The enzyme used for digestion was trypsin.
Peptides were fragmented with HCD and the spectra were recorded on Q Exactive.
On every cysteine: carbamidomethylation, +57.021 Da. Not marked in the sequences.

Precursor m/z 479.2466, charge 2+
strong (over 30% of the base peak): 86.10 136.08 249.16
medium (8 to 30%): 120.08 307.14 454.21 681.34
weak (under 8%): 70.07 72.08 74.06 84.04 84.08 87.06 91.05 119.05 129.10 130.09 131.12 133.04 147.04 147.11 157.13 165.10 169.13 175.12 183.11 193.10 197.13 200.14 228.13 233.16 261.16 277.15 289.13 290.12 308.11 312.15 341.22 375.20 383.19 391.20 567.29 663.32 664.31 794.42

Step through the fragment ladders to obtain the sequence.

The precursor has m/z 479.2466 and charge 2+, which gives a neutral mass of 956.479 Da.

y series, C-terminal residue first, counted from water plus a proton (19.018):
y1 147.11: +128.09 = K
y2 307.14: +160.03 = C(+57.02)
y3 454.21: +147.07 = F
y4 567.29: +113.08 = L/I
y5 681.34: +114.05 = N
y6 794.42: +113.08 = L/I
Subtract the last y ion from the whole peptide (MH+): 163.07 = Y

For the b series, read from the N-terminus and start from a proton (1.007):
b2 277.15: +276.14 = possibly L/I + Y
b3 391.20: +114.05 = N

The peptide YLNLFCK is the match, with a theoretical mass of 956.479 Da. These steps cannot tell L from I.

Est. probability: 99%
Ions assigned:
136.08 imm. Y
86.10 imm. L/I
249.16 a2
307.14 y2
120.08 imm. F
681.34 y5
454.21 y3
228.13 int. LN
147.11 y1
277.15 b2
129.10 y1-H2O
200.14 int. LN-CO
567.29 y4
375.20 int. NLF
308.11 int. FC
84.08 imm. K-NH3
664.31 y5-NH3
133.04 imm. C(cam)
794.42 y6
233.16 int. LF-CO
130.09 y1-NH3
289.13 y2-H2O
87.06 imm. N
341.22 int. LNL
290.12 y2-NH3
391.20 b3
261.16 int. LF